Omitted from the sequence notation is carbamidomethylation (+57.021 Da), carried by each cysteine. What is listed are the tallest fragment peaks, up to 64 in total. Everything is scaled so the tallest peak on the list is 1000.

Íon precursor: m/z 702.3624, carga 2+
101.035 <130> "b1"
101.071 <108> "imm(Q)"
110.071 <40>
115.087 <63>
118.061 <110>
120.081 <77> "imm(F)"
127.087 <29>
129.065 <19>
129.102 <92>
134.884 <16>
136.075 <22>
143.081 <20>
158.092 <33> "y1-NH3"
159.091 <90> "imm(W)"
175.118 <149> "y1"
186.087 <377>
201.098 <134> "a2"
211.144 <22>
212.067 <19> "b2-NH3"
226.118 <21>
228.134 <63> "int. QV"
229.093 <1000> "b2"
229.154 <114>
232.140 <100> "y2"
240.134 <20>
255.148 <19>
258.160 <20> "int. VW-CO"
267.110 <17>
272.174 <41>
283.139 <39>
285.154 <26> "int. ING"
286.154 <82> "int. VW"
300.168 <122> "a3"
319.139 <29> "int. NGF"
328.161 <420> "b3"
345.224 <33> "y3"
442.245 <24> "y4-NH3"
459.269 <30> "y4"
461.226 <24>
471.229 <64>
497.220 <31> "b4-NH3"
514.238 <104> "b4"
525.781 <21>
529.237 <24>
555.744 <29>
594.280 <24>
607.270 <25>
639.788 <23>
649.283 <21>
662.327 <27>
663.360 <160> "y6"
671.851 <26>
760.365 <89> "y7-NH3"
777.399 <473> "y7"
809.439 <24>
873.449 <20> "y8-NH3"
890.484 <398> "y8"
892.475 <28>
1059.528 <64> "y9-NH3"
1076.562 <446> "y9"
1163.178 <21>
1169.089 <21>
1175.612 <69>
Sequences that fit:
1. (carb)-GQVWINGFNLGR: 99%
Modifications: carbamylation on the N-terminus
Formula: C63H94N20O17
Calculated monoisotopic mass: 1402.7106 Da
Precursor mass error: -0.2 ppm
Intensity explained: 74%
Neutral mass: 1402.710 Da
Order not shown by the fragments: G7-F8

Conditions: The sample comes from Homo sapiens. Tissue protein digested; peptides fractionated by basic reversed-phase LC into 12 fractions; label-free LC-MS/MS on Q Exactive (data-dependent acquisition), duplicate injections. The sample: material: lung tissue; clinical group: adjacent non-tumor lung; method: label-free LC-MS/MS, Q Exactive, basic reversed-phase fractionation; fraction: bRPLC fraction 12. For digestion, trypsin was used. Fragmented using HCD.